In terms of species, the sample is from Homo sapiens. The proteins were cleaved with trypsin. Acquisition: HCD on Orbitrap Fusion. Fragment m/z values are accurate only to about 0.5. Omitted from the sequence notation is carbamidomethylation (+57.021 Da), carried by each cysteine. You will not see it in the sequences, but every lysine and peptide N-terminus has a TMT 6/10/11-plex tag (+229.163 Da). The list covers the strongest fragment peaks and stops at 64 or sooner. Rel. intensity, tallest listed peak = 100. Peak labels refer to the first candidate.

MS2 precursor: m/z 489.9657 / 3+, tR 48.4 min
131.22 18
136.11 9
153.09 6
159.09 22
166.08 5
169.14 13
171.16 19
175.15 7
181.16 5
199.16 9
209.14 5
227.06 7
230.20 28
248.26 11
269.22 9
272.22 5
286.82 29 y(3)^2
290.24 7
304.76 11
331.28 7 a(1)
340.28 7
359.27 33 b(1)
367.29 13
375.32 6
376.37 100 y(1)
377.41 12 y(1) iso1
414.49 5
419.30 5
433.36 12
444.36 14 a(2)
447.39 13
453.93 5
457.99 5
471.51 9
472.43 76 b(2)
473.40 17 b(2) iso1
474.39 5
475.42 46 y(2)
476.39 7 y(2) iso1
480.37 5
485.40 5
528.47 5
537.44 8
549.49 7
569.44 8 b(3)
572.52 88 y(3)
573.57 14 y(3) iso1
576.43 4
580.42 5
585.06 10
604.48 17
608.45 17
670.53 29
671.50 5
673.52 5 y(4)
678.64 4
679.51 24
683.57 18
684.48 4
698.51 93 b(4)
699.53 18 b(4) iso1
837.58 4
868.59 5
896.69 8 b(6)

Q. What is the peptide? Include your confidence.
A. ELPEPTPVK - high

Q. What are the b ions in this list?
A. b1, b2, b3, b4 and b6.

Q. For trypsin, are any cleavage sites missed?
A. There are none.

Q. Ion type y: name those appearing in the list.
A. y1, y2, y3 and y4.

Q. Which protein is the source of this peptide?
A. Bromodomain adjacent to zinc finger domain protein 1A (BAZ1A, Q9NRL2), residues 409 to 417.